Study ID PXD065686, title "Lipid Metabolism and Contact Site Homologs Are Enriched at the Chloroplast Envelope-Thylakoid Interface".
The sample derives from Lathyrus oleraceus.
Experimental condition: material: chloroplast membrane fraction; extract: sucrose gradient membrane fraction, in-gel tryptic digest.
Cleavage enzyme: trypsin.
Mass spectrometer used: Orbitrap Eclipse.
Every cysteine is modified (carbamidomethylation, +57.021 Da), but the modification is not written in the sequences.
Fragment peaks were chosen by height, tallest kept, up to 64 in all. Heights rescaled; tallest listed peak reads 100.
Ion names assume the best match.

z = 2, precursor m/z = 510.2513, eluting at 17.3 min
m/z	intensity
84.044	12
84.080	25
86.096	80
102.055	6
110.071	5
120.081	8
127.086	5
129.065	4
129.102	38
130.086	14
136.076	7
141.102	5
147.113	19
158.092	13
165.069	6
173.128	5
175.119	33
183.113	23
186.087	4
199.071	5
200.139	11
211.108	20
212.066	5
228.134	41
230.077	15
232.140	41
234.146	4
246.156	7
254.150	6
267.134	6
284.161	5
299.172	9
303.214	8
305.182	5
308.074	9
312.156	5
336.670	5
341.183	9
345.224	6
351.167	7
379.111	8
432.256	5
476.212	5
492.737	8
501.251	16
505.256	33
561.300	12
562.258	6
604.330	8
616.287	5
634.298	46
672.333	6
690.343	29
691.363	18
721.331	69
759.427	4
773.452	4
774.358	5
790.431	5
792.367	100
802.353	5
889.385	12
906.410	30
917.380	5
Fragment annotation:
792.37	y7
86.10	imm(L/I)
721.33	y6
634.30	y5
228.13	b2
175.12	y1
505.26	y4
906.41	y8
211.11	b2-NH3
501.25	precursor-H2O(2+)
158.09	y1-NH3
84.04	imm(E-H2O)
889.39	y8-NH3
200.14	a2
299.17	b3
246.16	y2
345.22	y3
102.06	imm(E)
616.29	y5-H2O
186.09	int(NA)
Sequence: LNASECVAR [99%]
Chemical formula: C40H70N14O15S
Matched intensity: 56%
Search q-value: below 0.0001
Measured neutral mass: 1018.488 Da